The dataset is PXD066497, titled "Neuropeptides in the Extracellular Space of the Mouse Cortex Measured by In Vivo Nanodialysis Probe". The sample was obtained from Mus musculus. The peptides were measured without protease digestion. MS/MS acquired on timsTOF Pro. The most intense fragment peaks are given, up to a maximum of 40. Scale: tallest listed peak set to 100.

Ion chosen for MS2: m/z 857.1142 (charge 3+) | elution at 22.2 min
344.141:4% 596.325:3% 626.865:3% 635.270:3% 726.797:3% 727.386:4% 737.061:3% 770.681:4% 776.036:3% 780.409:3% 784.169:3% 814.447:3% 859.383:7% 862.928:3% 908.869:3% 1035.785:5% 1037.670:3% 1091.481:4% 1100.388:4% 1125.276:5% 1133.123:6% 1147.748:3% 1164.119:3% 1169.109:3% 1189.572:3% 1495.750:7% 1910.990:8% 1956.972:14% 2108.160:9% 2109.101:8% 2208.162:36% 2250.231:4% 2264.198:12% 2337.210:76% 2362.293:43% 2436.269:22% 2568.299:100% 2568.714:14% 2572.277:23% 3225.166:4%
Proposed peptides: {"(ac)-SIEKIWAREILDSRGNPTVEVD": "90%"}
Modified residues: acetylation on the N-terminus; Molecular formula: C112H181N31O38; Bond coverage: 6 of 21; Protein: Gamma-enolase (Eno2, P17183); Position in protein: 2-23; Taxon: Mus musculus; Measured neutral mass: 2568.321 Da
Interpreted peaks: 344.141 [y3-H2O] | 596.325 [b5-NH3] | 1169.109 [b20++] | 1910.990 [b16] | 1956.972 [y17] | 2109.101 [b18] | 2208.162 [b19] | 2337.210 [b20] | 2436.269 [b21]